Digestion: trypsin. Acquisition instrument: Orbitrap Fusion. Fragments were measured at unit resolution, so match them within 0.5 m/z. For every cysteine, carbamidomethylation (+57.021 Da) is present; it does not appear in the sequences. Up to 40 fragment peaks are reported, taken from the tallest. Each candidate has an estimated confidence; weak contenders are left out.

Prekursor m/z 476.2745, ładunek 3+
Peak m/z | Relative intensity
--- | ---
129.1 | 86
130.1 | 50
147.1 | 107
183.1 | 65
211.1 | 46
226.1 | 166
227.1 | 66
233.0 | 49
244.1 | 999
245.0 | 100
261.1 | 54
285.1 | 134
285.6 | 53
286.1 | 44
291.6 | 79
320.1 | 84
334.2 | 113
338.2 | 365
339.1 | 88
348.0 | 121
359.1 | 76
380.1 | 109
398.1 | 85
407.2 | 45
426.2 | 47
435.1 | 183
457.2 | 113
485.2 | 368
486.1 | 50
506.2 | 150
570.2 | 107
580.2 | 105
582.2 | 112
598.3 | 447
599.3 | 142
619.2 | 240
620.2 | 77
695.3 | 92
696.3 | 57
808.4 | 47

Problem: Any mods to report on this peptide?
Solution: No, none to report.

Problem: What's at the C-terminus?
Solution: K, that is, lysine.

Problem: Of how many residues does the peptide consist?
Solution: It contains 12 residues.

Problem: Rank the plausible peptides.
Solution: SIHFLPIIFDPK
Probability: 0.99

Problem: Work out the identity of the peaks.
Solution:
y1-H2O	129.1
y1	147.1
b2-H2O	183.1
y2-H2O	226.1
y2	244.1
b3-H2O	320.1
b3	338.2
b6++	348.0
y3	359.1
a4	457.2
b4	485.2
b4 isotope	486.1
y4	506.2
a5	570.2
b5-H2O	580.2
b5	598.3
b5 isotope	599.3
y5	619.2
y5 isotope	620.2
b6	695.3
b7	808.4

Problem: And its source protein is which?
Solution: Uncharacterized protein (Tery_3052, Q10ZX4), residues 104 to 115.

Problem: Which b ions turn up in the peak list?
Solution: b3, b4, b5, b6 and b7.

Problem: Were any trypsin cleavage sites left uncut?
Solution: Missed cleavages: none.

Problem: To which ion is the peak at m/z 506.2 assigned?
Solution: m/z 506.2 corresponds to y4, i.e. the last 4 residues (FDPK), charge 1+.